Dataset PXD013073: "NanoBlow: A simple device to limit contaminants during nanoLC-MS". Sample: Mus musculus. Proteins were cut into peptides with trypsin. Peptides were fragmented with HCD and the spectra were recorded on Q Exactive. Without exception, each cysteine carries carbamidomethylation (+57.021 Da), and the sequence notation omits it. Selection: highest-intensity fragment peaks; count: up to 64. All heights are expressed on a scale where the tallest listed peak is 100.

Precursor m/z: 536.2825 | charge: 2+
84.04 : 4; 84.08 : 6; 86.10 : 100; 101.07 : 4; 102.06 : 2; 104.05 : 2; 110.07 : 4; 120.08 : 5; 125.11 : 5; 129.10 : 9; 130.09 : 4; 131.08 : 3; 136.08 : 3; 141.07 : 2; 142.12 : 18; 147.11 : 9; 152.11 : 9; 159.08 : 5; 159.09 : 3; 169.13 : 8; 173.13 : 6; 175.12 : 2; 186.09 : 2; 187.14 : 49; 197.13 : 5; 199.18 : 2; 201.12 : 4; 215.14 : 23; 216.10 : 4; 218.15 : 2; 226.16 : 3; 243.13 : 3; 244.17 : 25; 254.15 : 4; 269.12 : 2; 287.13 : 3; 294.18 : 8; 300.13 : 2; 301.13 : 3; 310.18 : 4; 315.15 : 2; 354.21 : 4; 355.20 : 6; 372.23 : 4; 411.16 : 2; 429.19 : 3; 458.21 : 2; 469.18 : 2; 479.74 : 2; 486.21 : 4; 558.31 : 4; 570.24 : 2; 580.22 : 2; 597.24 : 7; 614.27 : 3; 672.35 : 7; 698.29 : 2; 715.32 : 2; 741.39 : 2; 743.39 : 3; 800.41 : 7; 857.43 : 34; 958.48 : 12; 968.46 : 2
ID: LTGGANWQPK - 0.90
Modifications: none | Theoretical neutral mass: 1070.5509 Da | Protein: Clathrin coat assembly protein AP180 (Snap91, Q61548) | Species: Mus musculus | Precursor neutral mass: 1070.550 Da
Fragment ions: 84.04 (imm. Q-NH3), 84.08 (imm. K-NH3), 86.10 (imm. L/I), 101.07 (imm. Q), 129.10 (y1-H2O), 130.09 (y1-NH3), 131.08 (internal TG-CO), 141.07 (internal TG-H2O), 147.11 (y1), 159.08 (internal TG), 159.09 (imm. W), 186.09 (internal AN), 187.14 (a2), 197.13 (b2-H2O), 215.14 (b2), 216.10 (internal TGG), 226.16 (y2-H2O), 244.17 (y2), 254.15 (b3-H2O), 287.13 (internal TGGA), 300.13 (internal GGAN), 301.13 (internal NW), 315.15 (internal WQ), 354.21 (y3-H2O), 355.20 (y3-NH3), 372.23 (y3), 429.19 (internal NWQ), 479.74 (y9 2+), 558.31 (y4), 672.35 (y5), 743.39 (y6), 800.41 (y7), 857.43 (y8), 958.48 (y9)